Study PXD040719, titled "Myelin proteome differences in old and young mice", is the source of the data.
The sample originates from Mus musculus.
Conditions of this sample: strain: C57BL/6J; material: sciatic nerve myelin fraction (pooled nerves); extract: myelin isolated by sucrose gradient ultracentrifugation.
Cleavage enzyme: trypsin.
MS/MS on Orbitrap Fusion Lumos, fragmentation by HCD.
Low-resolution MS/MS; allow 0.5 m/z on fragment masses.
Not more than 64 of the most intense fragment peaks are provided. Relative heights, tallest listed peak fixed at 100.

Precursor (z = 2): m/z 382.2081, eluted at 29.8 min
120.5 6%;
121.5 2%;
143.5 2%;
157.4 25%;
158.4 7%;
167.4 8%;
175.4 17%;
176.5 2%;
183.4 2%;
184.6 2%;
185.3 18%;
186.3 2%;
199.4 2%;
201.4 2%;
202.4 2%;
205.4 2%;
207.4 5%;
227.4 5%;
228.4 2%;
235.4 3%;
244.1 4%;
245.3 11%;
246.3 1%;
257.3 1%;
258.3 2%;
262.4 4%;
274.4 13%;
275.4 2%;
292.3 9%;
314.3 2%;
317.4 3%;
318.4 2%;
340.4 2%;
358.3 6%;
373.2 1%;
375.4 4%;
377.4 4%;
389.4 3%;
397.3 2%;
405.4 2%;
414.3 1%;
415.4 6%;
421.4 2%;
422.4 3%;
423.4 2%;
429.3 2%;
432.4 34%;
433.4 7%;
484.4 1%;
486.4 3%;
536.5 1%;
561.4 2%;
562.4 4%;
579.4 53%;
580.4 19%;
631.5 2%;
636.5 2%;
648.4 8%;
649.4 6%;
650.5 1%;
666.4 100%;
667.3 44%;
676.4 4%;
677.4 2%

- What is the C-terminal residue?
  That is arginine (R).

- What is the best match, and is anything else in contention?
  PSFGLSR
P(correct): 0.99
Next best: n/a

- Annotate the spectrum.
  - a2 or y1-H2O, 157.4
- y1, 175.4
- b2, 185.3
- y2-NH3, 245.3
- y2, 262.4
- b3-H2O, 314.3
- y3-NH3, 358.3
- y3, 375.4
- b4, 389.4
- y4-NH3, 415.4
- y4, 432.4
- y4 13C, 433.4
- y5-NH3, 562.4
- y5, 579.4
- y5 13C, 580.4
- y6-H2O, 648.4
- y6, 666.4
- y6 13C, 667.3